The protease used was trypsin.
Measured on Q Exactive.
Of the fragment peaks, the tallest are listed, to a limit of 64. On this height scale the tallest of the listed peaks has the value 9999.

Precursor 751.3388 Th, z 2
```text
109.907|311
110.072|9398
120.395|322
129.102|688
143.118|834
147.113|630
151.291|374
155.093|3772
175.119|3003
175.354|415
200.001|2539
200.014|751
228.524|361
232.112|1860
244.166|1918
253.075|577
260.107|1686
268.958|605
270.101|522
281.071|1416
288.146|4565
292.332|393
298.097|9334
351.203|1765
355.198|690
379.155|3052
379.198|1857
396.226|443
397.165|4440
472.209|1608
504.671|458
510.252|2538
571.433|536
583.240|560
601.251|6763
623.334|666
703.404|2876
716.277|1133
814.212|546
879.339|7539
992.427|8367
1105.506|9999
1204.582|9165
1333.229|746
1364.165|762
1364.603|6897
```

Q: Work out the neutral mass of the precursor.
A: Mass (neutral) 1500.663 Da, computed as (m/z − 1.00728) × 2.

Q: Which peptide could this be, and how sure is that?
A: HC[Carbamidomethyl]VIIYDEC[Carbamidomethyl]HR
Conf.: 99%

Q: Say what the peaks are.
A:
110.07,imm. H
175.12,y1+
232.11,int(C[Carbamidomethyl]V-CO)
260.11,int(C[Carbamidomethyl]V)
270.10,a2+
298.10,b2+
379.16,b3-H2O+
397.17,b3+
472.21,y3+
510.25,b4+
583.24,y4-H2O+
601.25,y4+
623.33,b5+
716.28,y5+
879.34,y6+
992.43,y7+
1105.51,y8+
1204.58,y9+
1364.60,y10+

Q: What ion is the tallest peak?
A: Ion y8+ is the peak at m/z 1105.506: the last 8 residues (IIYDECHR), charge 1+.

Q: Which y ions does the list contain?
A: y1, y3, y4, y5, y6, y7, y8, y9 and y10.

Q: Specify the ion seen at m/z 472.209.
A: The ion observed at m/z 472.209 is y3+. It represents the last 3 residues (CHR), charge 1+.